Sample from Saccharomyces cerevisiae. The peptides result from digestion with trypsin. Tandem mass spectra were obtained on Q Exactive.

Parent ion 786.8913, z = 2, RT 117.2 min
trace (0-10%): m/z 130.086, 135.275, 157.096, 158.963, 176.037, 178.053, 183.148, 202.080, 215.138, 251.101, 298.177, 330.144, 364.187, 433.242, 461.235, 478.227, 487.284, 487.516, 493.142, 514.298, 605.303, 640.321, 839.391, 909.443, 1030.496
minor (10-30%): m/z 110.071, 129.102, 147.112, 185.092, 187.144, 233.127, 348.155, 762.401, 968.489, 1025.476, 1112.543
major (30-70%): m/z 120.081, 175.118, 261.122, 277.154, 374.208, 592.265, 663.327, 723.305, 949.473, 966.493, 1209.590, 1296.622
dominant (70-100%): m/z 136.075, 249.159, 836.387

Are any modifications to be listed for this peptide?
Modifications to report: none.

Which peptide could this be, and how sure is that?
IYSPYIIMNSTDR (99%)

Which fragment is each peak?
136.075: imm(Y)
157.096: int. SP-CO
175.118: y1
185.092: int. SP
202.080: int. NS
233.127: int. PY-CO
249.159: a2
251.101: int. YS
261.122: int. PY
277.154: b2
330.144: int. YSP-H2O
348.155: int. YSP
364.187: b3
374.208: int. PYI
433.242: a4
461.235: b4
478.227: y4
592.265: y5
605.303: y10 2+
723.305: y6
836.387: y7
949.473: y8
1112.543: y9
1209.590: y10
1296.622: y11

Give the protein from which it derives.
Intermembrane lipid transfer protein VPS13 (VPS13, Q07878), residues 2208 to 2220.